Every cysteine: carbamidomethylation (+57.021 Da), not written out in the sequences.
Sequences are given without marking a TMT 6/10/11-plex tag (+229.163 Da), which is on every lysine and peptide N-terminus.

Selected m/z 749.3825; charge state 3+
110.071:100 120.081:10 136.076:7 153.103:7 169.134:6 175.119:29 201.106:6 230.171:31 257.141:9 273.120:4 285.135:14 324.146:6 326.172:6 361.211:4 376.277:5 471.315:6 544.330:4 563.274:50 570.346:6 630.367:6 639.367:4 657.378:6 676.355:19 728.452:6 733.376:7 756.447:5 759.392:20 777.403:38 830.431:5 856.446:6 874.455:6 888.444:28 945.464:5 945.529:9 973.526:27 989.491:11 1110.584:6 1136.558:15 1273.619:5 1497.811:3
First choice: MSDLTPVHFTPLDSSVDR - 99%
Mods: only the fixed ones
Molecular formula: C95[13C]4H157N24[15N]O32S
Calculated monoisotopic mass: 2245.1252 Da
Precursor error: +0.2 ppm
Bond coverage: 10 of 17
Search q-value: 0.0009
Source protein: Nitric oxide synthase-interacting protein (NOSIP, Q9Y314)
Position in protein: 194-211
Fragment ions: {"110.07": "imm H", "120.08": "imm F", "175.12": "y1", "230.17": "cleaved tag", "257.14": "HF-CO internal", "273.12": "y2-NH3", "285.14": "HF internal", "326.17": "PLD internal", "361.21": "b1", "563.27": "b3", "676.36": "b4", "759.39": "b5-H2O", "777.40": "b5", "856.45": "b6-H2O", "874.46": "b6", "888.44": "y8", "945.53": "a7", "973.53": "b7", "989.49": "y9", "1110.58": "b8", "1136.56": "y10", "1273.62": "y11"}

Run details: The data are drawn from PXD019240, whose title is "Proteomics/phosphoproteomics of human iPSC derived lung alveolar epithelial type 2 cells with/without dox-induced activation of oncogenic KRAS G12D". The sample material stems from Homo sapiens. Recorded for this sample: strain: iPSC line with NKX2-1 GFP and SFTPC tdTomato reporters; material: iPSC-derived alveolar epithelial type 2 cells; genotype: doxycycline-inducible KRAS G12D in AAVS1; extract: whole proteome; tmt mix: doxycycline vs vehicle. The proteins were cleaved with trypsin. The mass spectrometer used for acquisition was Q Exactive HF-X. Fragment peaks have been charge-reduced to 1+ wherever their charge could be determined.